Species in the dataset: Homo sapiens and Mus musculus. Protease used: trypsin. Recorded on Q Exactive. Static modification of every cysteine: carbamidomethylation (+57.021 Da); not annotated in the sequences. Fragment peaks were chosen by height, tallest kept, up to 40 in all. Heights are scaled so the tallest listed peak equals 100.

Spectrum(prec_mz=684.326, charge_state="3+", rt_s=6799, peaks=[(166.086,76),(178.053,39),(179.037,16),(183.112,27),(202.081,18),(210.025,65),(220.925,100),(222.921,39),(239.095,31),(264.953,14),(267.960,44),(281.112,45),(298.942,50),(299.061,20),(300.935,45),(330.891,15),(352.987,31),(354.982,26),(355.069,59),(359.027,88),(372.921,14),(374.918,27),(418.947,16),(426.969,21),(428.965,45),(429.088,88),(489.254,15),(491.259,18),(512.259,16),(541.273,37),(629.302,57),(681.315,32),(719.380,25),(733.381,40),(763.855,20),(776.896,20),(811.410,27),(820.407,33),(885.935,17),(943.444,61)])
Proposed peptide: [-17.0265]-QVSNIGRKDYLAHSSMDF, 90%
PTMs: cyclisation to pyroglutamate on the N-terminus; Theoretical neutral mass: 2049.9578 Da; Cleavages seen: 7 of 17; Residues whose order the peaks leave open: Q1-I5, G6-D9, Y10-H13
Fragment ions:
y1+	166.09
b17++	943.44
y2+	281.11
b13++	733.38
b15++	820.41
a2+	183.11
b15-H2O++	811.41
b14++	776.90
y13++	763.86
b9++	491.26
b16++	885.94